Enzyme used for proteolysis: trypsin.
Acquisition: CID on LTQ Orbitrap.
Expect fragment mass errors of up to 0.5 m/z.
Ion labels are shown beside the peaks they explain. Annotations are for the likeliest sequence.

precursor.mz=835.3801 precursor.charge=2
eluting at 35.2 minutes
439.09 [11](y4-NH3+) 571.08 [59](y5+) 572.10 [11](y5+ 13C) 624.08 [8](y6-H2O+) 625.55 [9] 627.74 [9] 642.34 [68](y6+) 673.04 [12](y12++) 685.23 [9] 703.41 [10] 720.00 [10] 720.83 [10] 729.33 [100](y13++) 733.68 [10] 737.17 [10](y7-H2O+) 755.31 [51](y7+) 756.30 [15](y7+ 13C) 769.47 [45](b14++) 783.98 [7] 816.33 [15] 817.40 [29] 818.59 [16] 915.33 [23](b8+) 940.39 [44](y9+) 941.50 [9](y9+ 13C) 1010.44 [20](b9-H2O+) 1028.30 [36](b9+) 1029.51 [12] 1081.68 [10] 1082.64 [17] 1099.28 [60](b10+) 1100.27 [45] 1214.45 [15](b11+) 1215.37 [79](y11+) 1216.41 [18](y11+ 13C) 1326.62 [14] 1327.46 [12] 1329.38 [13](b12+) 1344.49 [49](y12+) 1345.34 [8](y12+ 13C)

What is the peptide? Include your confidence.
VLIEDC[+57.0215]GQLADDHAN (99%)

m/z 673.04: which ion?
m/z 673.04: y12++, the last 12 residues (EDCGQLADDHAN), charge 2+.

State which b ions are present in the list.
b8, b9, b10, b11, b12 and b14.

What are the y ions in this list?
y5, y6, y7, y9, y11, y12 and y13.